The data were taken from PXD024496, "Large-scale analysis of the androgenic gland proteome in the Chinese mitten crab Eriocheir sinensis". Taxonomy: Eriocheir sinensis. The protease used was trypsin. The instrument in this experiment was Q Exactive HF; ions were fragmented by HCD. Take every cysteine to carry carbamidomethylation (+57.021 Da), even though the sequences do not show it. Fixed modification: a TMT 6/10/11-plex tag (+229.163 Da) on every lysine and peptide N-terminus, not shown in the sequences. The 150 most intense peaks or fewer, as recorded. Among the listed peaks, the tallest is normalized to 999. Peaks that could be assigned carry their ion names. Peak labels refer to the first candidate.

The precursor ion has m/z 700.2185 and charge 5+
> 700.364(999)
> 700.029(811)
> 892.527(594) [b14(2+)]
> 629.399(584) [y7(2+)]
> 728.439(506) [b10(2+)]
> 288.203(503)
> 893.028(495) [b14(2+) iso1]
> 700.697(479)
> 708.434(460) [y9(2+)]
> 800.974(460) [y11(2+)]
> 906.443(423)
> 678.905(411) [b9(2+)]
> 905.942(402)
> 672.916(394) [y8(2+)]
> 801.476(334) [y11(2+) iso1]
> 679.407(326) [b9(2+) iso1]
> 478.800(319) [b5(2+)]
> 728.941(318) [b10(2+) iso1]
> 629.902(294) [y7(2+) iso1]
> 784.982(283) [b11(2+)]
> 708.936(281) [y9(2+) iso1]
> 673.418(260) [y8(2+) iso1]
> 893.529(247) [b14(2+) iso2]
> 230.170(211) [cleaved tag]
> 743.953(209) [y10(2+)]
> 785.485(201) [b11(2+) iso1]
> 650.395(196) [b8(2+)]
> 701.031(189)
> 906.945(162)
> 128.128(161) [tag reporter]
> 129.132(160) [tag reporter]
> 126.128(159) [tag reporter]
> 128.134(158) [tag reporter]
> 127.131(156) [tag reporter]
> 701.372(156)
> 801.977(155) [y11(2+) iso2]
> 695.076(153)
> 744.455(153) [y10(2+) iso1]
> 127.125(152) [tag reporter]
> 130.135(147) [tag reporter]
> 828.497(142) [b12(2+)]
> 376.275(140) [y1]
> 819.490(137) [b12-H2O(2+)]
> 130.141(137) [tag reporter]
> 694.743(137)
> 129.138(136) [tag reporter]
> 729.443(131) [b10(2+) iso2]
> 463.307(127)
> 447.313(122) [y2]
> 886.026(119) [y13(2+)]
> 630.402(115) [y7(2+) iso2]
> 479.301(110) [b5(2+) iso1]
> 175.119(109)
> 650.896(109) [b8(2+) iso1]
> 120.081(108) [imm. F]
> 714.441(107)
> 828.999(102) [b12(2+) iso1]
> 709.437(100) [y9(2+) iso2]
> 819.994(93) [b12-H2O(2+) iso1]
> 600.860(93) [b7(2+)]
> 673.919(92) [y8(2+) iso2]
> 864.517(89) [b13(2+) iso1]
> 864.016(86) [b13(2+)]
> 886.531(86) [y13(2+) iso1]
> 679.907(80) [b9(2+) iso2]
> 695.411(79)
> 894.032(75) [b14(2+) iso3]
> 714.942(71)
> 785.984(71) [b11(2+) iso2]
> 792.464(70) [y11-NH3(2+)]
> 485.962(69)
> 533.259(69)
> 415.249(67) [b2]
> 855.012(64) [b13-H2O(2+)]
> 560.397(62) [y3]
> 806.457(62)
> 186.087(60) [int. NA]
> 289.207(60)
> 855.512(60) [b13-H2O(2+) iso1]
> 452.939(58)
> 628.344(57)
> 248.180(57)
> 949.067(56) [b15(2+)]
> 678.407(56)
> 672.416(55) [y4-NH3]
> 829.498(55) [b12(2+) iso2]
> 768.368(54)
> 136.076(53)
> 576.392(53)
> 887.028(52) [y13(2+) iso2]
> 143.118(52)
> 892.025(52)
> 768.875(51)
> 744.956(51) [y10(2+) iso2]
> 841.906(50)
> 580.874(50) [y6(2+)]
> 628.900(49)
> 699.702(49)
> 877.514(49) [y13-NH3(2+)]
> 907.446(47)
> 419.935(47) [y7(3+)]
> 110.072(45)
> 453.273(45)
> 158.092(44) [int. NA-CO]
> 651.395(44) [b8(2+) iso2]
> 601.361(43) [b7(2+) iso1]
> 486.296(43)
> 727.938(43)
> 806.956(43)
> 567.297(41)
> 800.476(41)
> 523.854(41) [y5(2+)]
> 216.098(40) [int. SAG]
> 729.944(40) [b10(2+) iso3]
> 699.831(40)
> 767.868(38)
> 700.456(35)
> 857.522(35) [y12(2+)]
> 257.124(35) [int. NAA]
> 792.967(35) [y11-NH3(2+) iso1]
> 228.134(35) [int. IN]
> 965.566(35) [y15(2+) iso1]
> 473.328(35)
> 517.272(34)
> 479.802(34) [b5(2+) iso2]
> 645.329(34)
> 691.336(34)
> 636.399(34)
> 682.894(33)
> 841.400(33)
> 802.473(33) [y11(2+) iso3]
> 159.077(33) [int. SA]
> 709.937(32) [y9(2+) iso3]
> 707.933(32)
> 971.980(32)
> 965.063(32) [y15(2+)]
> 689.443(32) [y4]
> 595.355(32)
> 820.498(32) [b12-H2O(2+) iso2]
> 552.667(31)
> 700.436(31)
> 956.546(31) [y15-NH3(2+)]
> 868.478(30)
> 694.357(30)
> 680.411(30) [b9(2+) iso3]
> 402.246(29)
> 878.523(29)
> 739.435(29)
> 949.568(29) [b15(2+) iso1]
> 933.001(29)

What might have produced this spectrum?
GQPSKPFVGVLSAGINAASPNKELAK, probability 99%

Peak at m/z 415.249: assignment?
The identity of the m/z 415.249 peak is b2: the first 2 residues (GQ), charge 1+.

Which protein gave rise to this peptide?
Maltose/maltodextrin-binding periplasmic protein (malE, P0AEX9, Escherichia coli), residues 278 to 303.

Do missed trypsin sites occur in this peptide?
1, C-terminal to K22.